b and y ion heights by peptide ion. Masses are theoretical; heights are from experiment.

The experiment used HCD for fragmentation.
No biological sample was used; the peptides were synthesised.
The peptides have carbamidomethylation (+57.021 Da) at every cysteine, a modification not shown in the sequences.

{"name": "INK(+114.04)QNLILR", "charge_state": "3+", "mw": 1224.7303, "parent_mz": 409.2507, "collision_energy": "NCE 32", "mzs": [175.119,228.134,288.203,401.287,470.272,499.809,514.371,598.331,628.414,712.374,756.473], "intensities": [410,120,629,999,60,70,260,60,290,60,150], "assignment": ["y1","b2","y2","y3","b3","y7^2","y4","b4","y5","b5","y6"]}

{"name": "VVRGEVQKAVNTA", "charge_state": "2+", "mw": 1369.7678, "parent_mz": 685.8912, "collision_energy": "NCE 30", "mzs": [191.103,305.146,355.245,448.769,484.288,533.822,541.309,590.844,603.346,640.378,641.367,768.436,896.531,967.568,1066.637], "intensities": [143,214,143,143,714,999,214,571,143,357,571,714,428,428,571], "assignment": ["y2","y3","b3","b8^2","b9^2","b10^2","b5","b11^2","y6","b6","b12^2","b7","b8","b9","b10"]}

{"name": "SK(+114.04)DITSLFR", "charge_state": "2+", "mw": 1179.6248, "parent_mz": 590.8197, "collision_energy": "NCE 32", "mzs": [175.119,322.187,330.177,435.271,445.204,522.303,547.304,558.288,623.351,659.336,736.435,851.462], "intensities": [50,60,90,40,100,130,70,30,370,10,280,999], "assignment": ["y1","y2","b2","y3","b3","y4","y8^2","b4","y5","b5","y6","y7"]}

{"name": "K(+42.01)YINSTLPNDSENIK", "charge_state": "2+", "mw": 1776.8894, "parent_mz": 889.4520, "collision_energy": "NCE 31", "mzs": [147.113,260.197,334.176,374.240,447.260,458.722,503.282,561.303,590.314,648.335,705.341,749.383,819.384,862.467,916.437,1029.521,1130.569,1217.601,1331.644,1444.728,1607.791], "intensities": [20,20,509,70,240,20,30,50,140,30,60,20,40,20,999,170,140,170,250,150,20], "assignment": ["y1","y2","b2","y3","b3","y8^2","y4","b4","y5","b5","y6","b6","y7","b7","y8","y9","y10","y11","y12","y13","y14"]}

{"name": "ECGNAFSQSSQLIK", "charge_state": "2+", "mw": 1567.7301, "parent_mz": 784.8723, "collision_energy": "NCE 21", "mzs": [147.113,260.197,290.081,373.281,461.145,501.340,532.182,588.372,640.336,675.404,679.250,720.351,803.462,890.494,894.341,1037.563,1108.600,1222.643,1279.664,1309.548,1422.632], "intensities": [400,200,200,133,67,67,200,133,67,333,166,67,266,999,33,699,233,67,233,67,100], "assignment": ["y1","y2","b2","y3","b4","y4","b5","y5","y12^2","y6","b6","y13^2","y7","y8","b8","y9","y10","y11","y12","b12","b13"]}

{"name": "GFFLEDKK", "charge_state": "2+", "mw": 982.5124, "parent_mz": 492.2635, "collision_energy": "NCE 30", "mzs": [147.113,205.097,275.208,352.166,390.219,463.753,465.250,519.277,632.361,709.319,779.430], "intensities": [370,430,589,410,509,140,50,599,749,30,999], "assignment": ["y1","b2","y2","b3","y6^2","y7^2","b4","y4","y5","b6","y6"]}

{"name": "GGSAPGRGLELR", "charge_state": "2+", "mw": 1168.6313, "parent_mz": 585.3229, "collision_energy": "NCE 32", "mzs": [175.119,202.082,273.119,288.203,417.246,449.267,484.785,528.301,530.330,556.812,583.295,587.351,640.316,753.400,882.443,897.526,968.564,995.527], "intensities": [370,170,50,999,20,120,40,30,10,10,50,120,10,40,689,20,20,110], "assignment": ["y1","b3","b4","y2","y3","y8^2","y9^2","y10^2","y4","y11^2","b7","y5","b8","b9","b10","y8","y9","b11"]}